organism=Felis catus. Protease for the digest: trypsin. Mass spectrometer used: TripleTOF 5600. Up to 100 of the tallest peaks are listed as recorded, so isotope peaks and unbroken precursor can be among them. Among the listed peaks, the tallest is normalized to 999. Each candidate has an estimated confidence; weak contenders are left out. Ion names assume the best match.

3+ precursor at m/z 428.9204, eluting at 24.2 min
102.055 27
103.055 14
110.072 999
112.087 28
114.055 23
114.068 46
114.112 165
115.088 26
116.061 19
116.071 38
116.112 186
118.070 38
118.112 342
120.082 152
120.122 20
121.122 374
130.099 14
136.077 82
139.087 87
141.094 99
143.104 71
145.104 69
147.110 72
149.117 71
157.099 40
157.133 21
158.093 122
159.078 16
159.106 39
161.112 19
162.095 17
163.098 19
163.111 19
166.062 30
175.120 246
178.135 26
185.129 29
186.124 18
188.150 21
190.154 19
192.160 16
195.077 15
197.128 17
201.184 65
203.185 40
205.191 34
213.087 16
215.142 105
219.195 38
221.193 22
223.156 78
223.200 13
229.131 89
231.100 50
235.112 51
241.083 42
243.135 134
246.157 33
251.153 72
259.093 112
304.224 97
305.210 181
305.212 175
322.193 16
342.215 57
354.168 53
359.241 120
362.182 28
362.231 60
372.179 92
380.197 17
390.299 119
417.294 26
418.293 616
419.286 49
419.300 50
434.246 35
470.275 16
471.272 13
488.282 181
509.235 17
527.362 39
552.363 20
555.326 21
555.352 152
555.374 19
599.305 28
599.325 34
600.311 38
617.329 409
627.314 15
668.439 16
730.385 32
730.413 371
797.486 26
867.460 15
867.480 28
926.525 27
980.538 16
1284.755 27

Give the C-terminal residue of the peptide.
Residue: arginine (R).

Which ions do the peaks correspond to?
  102.055 immonium E
  110.072 immonium H
  112.087 immonium R-NH3
  114.112 reporter ion
  116.112 reporter ion
  118.112 reporter ion
  120.122 reporter ion
  121.122 reporter ion
  157.133 LA-CO internal
  158.093 y(1)-NH3
  175.120 y(1)
  185.129 LA internal
  223.156 HL-CO internal
  229.131 y(2)-NH3
  241.083 EE-H2O internal
  243.135 LE internal
  246.157 y(2)
  251.153 HL internal
  259.093 EE internal
  305.212 tag ion
  342.215 y(3)-NH3
  354.168 LEE-H2O internal
  359.241 y(3)
  372.179 LEE internal
  390.299 a(1)
  418.293 b(1)
  419.300 b(1) iso1
  434.246 y(7)^2
  470.275 y(4)-H2O
  488.282 y(4)
  509.235 HLEE internal
  527.362 a(2)
  555.352 b(2)
  599.305 y(5)-H2O
  617.329 y(5)
  668.439 b(3)
  730.413 y(6)
  797.486 b(4)
  867.460 y(7)
  926.525 b(5)
  1284.755 parent

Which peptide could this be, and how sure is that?
1) (itraq8)-IHLEELAR - near certain

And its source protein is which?
Xaa-Pro dipeptidase (PEPD, A0ABI7X4S9), residues 388 to 395.